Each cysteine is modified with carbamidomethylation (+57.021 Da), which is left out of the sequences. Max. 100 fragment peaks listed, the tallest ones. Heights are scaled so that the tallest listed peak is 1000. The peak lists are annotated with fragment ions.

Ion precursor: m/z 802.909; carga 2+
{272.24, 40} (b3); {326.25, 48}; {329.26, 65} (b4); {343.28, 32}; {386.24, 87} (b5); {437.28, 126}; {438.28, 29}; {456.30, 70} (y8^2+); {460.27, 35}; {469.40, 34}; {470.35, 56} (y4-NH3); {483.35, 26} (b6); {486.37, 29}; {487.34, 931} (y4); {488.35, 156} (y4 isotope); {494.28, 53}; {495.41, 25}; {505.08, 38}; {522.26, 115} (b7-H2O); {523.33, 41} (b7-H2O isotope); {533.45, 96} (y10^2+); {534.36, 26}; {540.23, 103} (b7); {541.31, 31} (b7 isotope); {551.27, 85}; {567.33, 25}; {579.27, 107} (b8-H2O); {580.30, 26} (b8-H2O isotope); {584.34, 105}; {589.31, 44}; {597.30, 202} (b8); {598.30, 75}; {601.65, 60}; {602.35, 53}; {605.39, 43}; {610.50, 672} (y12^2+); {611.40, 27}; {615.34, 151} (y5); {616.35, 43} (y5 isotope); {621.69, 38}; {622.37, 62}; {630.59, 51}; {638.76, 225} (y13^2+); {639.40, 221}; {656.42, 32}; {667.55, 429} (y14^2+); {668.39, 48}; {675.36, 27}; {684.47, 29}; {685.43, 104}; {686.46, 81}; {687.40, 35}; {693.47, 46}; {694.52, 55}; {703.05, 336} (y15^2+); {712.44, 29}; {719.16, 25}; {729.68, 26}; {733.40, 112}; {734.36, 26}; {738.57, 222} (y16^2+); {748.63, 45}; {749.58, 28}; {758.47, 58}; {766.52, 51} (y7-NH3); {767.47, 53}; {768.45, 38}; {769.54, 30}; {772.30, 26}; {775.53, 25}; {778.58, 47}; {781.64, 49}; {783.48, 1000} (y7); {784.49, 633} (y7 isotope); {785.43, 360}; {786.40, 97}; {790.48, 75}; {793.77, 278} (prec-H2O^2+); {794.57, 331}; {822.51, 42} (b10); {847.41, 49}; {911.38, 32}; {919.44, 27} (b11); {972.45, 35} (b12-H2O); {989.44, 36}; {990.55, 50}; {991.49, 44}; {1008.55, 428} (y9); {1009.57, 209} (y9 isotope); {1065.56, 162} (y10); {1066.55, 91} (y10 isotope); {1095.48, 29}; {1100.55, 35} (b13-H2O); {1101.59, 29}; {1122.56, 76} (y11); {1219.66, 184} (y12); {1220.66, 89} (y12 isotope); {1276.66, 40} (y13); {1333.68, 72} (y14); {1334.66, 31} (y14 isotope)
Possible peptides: {"(ac)-SAAGGPGGPQPAQPSKR": "99%"}
Modifications: acetylation on the N-terminus
Chemical formula: C67H109N23O23
Explained intensity: 68%
Backbone bonds with an ion: 13 of 16
Observed mass: 1603.803 Da
Stretches of unproven order: P14-R17

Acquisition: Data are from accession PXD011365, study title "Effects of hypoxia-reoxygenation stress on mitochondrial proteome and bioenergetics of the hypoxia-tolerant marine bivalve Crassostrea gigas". Species: Magallana gigas. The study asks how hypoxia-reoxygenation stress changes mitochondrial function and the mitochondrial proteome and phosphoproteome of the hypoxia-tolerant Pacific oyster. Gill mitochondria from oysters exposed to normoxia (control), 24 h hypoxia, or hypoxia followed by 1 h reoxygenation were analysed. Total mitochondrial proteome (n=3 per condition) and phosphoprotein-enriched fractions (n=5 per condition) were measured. Experimental condition: material: gill mitochondria; extract: phosphoprotein-enriched mitochondrial proteins. Enzyme: trypsin. Method used for fragmentation: CID. Expect fragment mass errors of up to 0.5 m/z.